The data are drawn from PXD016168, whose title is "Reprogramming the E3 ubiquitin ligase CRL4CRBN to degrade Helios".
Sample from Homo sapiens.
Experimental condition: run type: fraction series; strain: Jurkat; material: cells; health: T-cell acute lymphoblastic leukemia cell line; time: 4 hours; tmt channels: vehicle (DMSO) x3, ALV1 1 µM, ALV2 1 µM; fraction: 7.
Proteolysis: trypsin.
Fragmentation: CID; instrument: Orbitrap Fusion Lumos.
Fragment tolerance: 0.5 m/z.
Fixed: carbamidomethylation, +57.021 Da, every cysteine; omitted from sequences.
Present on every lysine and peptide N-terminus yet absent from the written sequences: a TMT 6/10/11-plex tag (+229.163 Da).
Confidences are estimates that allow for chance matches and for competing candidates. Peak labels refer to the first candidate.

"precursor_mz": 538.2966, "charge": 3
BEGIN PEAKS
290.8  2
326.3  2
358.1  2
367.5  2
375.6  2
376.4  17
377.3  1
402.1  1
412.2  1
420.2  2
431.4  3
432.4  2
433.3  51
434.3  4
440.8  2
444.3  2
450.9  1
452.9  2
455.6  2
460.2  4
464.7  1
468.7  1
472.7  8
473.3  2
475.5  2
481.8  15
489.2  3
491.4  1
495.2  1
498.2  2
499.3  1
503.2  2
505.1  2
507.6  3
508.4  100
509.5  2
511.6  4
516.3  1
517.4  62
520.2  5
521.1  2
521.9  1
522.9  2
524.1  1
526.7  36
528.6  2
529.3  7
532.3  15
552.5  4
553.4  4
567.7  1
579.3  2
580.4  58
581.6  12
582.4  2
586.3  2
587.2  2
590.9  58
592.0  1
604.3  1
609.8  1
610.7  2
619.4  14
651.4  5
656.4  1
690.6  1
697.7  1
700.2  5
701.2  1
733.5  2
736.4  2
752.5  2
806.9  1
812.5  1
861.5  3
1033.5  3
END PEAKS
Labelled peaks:
| m/z | ion |
|---|---|
| 290.8 | y3(2+) |
| 376.4 | y1 |
| 377.3 | y1 iso1 |
| 431.4 | b6(2+) |
| 433.3 | y2 |
| 434.3 | y2 iso1 |
| 472.7 | b7-H2O(2+) |
| 481.8 | b7(2+) |
| 508.4 | b8-H2O(2+) |
| 517.4 | b8(2+) |
| 532.3 | precursor-H2O(3+) |
| 580.4 | y3 |
| 581.6 | y3 iso1 |
| 590.9 | b9(2+) |
| 619.4 | b10(2+) |
| 651.4 | y4 |
| 733.5 | b5 |
| 861.5 | b6 |
| 1033.5 | b8 |
Matches:
  N[Deamidated]GPSFQTAFGK (prob. 0.95)
Precursor mass error: +1.1 ppm
From protein: Intermembrane lipid transfer protein VPS13C (VPS13C, Q709C8)
Protein positions: 1001-1011
Species: Homo sapiens
Precursor neutral mass: 1611.868 Da
Order not fixed by the main ion series: N1-F5